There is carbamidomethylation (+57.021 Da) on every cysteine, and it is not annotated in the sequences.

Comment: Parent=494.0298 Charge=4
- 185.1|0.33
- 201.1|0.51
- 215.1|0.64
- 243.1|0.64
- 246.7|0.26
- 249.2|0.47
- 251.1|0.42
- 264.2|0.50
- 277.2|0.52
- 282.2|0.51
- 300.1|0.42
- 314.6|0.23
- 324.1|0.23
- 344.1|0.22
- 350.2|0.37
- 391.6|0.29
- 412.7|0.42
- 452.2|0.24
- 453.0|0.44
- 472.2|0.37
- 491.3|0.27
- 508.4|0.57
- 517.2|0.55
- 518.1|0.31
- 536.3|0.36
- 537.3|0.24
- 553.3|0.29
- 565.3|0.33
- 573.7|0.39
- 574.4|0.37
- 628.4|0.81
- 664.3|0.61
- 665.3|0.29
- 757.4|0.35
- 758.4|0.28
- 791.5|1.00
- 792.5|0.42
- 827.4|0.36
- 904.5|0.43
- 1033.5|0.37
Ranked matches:
1. VLHGEQYLELYK(+8)PLPR(+10) [99%]
Mods: a heavy SILAC label on K12 and a heavy SILAC label on R16
Chemical formula: C80[13C]12H143N17[15N]6O24
Precursor error: -0.0 ppm
Matched intensity: 49%
Protein match: Peroxisomal multifunctional enzyme type 2 (HSD17B4, P51659)
Position in protein: 404-419
Organism: Homo sapiens
Measured neutral mass: 1972.090 Da
Peak assignments:
  185.1 y1
  246.7 y4²⁺
  264.2 y2-H2O
  282.2 y2
  314.6 y5²⁺
  350.2 b3
  453.0 y7²⁺
  517.2 y8²⁺
  536.3 b5
  573.7 y9²⁺
  628.4 y5
  664.3 b6
  665.3 b6+i
  791.5 y6
  792.5 y6+i
  827.4 b7
  904.5 y7
  1033.5 y8

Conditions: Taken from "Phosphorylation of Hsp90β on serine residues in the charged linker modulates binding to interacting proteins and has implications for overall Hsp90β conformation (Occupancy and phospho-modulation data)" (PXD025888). The origin of the sample is Homo sapiens. Mass spectrometer used: Orbitrap Fusion. Fragments were measured at unit resolution, so match them within 0.5 m/z.